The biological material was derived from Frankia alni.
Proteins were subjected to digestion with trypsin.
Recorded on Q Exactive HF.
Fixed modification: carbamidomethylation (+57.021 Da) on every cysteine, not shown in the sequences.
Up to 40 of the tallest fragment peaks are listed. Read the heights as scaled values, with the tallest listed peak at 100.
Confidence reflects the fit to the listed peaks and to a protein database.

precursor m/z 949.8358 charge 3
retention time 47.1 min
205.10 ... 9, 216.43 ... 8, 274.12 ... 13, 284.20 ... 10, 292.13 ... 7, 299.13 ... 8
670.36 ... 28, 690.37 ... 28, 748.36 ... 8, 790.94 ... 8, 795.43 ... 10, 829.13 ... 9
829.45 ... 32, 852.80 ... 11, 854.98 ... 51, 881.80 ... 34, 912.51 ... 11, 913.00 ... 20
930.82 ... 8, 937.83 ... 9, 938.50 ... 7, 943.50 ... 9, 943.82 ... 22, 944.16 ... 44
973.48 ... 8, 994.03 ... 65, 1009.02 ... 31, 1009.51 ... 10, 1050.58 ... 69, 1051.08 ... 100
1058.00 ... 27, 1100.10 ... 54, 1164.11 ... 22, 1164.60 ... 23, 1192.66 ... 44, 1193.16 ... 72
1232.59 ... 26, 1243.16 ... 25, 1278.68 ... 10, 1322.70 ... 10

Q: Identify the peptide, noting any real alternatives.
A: GFSATGQVLYDKQIPLRPADVSTVER [0.99]

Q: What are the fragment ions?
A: b2 (205.10), b3-H2O (274.12), b3 (292.13), y12++ (670.36), y6 (690.37), b8 (748.36), y14++ (790.94), y23+++ (852.80), y15++ (854.98), y24+++ (881.80), y16++ (912.51), y25+++ (930.82), prec-H2O+++ (943.82), prec-NH3+++ (944.16), y9 (973.48), y17++ (994.03), y18++ (1050.58), y18++ iso1 (1051.08), y19++ (1100.10), b22-NH3++ (1164.11), y21++ (1192.66), y21++ iso1 (1193.16), y22++ (1243.16), y23++ (1278.68), y12-NH3 (1322.70)